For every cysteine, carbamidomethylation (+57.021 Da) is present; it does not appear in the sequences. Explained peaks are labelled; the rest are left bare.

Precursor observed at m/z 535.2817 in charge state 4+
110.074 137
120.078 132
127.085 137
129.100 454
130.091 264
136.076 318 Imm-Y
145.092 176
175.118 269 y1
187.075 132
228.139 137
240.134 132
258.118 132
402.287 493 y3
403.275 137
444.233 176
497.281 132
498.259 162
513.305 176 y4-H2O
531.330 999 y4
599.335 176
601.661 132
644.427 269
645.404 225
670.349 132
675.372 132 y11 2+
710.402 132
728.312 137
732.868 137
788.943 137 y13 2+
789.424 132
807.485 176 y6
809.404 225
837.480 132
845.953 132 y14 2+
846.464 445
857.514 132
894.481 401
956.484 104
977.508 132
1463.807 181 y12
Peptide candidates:
1. ATM(ox)QNLNDRLASYLEKVR, probability 90%
Precursor error: +1.3 ppm; Observed mass: 2137.098 Da; Order not fixed by the main ion series: A1-Q4, D8-S12, Y13-L14, K16-V17

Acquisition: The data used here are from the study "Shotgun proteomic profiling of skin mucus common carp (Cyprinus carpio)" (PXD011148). Organism(s): Cyprinus carpio. Experimental condition: material: skin mucus; treatment: Ichthyophthirius multifiliis exposure by cohabitation; time: 9 days post-exposure; group: exposed 9 days. Peptides were produced with trypsin as the protease. Which instrument? TripleTOF 5600.